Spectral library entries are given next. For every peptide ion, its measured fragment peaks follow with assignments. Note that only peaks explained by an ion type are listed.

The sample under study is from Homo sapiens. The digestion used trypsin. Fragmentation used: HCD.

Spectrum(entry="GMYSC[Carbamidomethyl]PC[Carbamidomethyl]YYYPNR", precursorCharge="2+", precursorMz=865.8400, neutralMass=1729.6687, mass_to_charge=[133.043, 136.076, 161.075, 175.120, 189.070, 212.103, 230.094, 233.092, 251.102, 258.092, 352.131, 369.187, 386.215, 418.120, 421.154, 439.160, 532.249, 549.280, 712.337, 747.280, 875.407, 1035.429, 1132.491, 1292.532, 1293.536, 1379.531], intensity=[18, 100, 9, 23, 10, 4, 3, 4, 6, 19, 11, 16, 40, 4, 14, 4, 3, 25, 18, 5, 14, 11, 80, 4, 5, 10], ann=["immonium C(cam)", "immonium Y", "a2", "y1", "b2", "int. PN", "int. C[Carbamidomethyl]P-CO", "int. YS-H2O", "int. YS", "int. C[Carbamidomethyl]P", "b3", "y3-NH3", "y3", "int. C[Carbamidomethyl]PC[Carbamidomethyl]", "b4-H2O", "b4", "y4-NH3", "y4", "y5", "int. PC[Carbamidomethyl]YYY", "y6", "y7", "y8", "y9", "y9+i", "y10"])
Confidence in the match: 99%

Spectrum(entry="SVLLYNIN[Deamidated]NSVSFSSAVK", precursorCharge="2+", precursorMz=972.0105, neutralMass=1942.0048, mass_to_charge=[129.103, 130.086, 136.076, 147.113, 159.113, 171.113, 187.108, 199.181, 213.160, 227.175, 246.182, 249.160, 258.145, 277.156, 278.114, 282.181, 300.192, 317.219, 385.280, 391.198, 395.266, 404.250, 413.277, 491.283, 638.352, 673.356, 725.383, 824.452, 911.491, 1025.532, 1140.552, 1253.641, 1367.682], intensity=[16, 12, 19, 21, 50, 15, 84, 12, 7, 21, 7, 10, 21, 12, 15, 21, 100, 10, 7, 12, 19, 13, 17, 22, 16, 7, 37, 10, 14, 15, 42, 15, 21], ann=["y1-H2O", "y1-NH3", "immonium Y", "y1", "a2", "int. AV", "b2", "int. LL-CO", "int. VL", "int. LL", "y2", "int. LY-CO", "int. SAV", "int. LY", "int. YN", "b3-H2O", "b3", "y3", "a4", "int. LYN", "b4-H2O", "y4", "b4", "y5", "y6", "b6-NH3", "y7", "y8", "y9", "y10", "y11", "y12", "y13"])
Confidence in the match: 95%